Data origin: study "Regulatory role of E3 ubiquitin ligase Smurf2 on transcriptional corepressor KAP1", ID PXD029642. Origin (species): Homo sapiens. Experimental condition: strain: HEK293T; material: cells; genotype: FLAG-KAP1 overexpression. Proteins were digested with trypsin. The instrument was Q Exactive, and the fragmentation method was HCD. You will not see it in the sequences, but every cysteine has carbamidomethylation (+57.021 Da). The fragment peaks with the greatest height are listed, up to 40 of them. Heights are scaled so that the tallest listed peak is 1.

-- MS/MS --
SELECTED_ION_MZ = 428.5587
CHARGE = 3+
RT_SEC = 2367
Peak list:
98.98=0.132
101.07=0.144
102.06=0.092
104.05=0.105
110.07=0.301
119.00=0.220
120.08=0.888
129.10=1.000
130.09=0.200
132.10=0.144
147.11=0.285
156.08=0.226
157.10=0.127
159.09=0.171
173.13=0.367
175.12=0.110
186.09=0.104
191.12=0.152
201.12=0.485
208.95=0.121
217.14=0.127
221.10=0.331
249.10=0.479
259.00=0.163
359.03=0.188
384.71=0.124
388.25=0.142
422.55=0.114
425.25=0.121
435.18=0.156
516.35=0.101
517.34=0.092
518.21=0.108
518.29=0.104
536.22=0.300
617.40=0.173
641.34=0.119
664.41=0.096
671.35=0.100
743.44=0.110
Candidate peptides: {"[Gln->pyro-Glu]-QHWTMTKIQK": "very high"}
Mass error: +3.9 ppm
Matched intensity: 49%
Backbone bonds with an ion: 7 of 9
Taxon: Homo sapiens
Peak labels: {"y1-H2O": 129.10, "b2": 249.10, "a2": 221.10, "imm. H": 110.07, "b4": 536.22, "y1": 147.11, "y1-NH3": 130.09, "y5": 617.40, "imm. W": 159.09, "b3": 435.18, "imm. Q": 101.07, "y3": 388.25, "parent-H2O^3": 422.55, "b4-H2O": 518.21, "imm. M": 104.05, "y8^2": 518.29, "y4": 516.35}